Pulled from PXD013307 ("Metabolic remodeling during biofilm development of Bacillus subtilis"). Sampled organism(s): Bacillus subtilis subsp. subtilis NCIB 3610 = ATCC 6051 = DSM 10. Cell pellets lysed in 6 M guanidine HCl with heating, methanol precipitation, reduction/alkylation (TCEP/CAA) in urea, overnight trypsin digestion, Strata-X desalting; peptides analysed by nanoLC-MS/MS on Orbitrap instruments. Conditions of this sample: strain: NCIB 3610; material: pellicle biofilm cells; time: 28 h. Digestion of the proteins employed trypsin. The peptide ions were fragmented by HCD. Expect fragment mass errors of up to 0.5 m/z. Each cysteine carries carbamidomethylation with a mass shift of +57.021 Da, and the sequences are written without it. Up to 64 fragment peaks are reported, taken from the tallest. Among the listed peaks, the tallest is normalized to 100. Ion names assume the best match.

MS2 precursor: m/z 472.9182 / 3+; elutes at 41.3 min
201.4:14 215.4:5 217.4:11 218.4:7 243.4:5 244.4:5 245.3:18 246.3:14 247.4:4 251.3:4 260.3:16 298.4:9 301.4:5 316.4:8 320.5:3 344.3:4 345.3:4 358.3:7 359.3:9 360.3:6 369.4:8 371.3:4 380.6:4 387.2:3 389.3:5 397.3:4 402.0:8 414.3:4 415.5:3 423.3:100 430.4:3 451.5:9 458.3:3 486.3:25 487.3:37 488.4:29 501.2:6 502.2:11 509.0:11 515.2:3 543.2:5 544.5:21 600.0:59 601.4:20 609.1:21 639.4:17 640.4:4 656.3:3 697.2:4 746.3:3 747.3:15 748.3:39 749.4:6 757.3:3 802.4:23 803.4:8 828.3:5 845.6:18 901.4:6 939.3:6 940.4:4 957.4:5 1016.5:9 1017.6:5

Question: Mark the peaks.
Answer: y10-H2O 2+ at 600.0, y6 at 802.4, y10 2+ at 609.1, y9 2+ at 544.5, y5 at 639.4, y2 at 260.3, y4 at 502.2, y8 2+ at 509.0, y7 2+ at 451.5, y8 at 1016.5, y6 isotope at 803.4, y7 at 901.4, y3 at 389.3, y8 isotope at 1017.6, y5 isotope at 640.4, b8 2+ at 458.3

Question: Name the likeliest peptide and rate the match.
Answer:
* SLEADVYHLELK - 99%

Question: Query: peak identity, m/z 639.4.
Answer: The signal at m/z 639.4 is annotated y5: the last 5 residues (HLELK), charge 1+.

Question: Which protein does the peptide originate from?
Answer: Carbamoyl phosphate synthase pyrimidine-specific large chain (pyrAB, P25994), residues 399 to 410.

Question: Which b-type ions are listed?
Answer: b8.

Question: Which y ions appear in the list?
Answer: y2, y3, y4, y5, y6, y7, y8, y9 and y10.